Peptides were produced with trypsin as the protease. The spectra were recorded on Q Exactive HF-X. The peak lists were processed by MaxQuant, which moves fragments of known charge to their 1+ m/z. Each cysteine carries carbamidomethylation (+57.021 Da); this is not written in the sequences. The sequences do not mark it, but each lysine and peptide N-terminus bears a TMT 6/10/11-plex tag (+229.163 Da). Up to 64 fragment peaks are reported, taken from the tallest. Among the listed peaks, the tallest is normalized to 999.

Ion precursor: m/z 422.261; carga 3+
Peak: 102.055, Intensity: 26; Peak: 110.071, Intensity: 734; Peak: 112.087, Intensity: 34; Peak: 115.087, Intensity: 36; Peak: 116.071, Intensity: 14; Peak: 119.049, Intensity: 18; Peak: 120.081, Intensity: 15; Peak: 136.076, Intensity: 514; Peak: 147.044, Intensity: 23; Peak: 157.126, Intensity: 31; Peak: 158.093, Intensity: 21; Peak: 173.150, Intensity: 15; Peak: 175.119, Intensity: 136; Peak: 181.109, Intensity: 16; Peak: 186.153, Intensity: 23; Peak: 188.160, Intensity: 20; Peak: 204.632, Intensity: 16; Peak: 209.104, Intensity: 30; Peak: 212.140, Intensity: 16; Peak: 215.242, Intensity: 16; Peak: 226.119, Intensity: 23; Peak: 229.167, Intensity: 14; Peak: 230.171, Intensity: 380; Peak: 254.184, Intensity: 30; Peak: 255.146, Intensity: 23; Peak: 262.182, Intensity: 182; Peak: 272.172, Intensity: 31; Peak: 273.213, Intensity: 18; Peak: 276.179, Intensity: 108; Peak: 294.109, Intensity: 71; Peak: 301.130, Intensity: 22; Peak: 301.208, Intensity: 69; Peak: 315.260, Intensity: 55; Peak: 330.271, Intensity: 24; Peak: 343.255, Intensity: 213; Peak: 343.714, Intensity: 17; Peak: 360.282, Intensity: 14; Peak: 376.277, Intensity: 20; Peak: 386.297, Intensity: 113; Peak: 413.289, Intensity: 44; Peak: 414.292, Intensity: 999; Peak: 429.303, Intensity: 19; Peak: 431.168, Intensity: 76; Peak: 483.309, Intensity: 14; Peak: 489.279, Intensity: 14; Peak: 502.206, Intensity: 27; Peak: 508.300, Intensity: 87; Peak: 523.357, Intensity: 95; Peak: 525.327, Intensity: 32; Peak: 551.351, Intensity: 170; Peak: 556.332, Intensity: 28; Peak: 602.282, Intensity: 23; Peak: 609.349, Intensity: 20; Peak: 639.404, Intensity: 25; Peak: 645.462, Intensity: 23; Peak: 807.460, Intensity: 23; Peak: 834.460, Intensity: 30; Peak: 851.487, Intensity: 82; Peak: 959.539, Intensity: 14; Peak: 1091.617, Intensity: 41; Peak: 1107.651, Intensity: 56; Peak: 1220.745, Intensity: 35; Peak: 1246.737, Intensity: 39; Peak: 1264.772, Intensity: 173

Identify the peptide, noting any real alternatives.
1. ALPQTPRPR [confident, 99%]

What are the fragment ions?
175.12: y1
272.17: y2
525.33: y4
851.49: y7
301.21: b1
414.29: b2
639.40: b4
158.09: y1-NH3
255.15: y2-NH3
508.30: y4-NH3
609.35: y5-NH3
834.46: y7-NH3
273.21: a1
386.30: a2
1264.77: parent
112.09: imm R-NH3
230.17: cleaved tag

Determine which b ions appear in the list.
b1, b2 and b4.

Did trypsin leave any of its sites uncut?
None.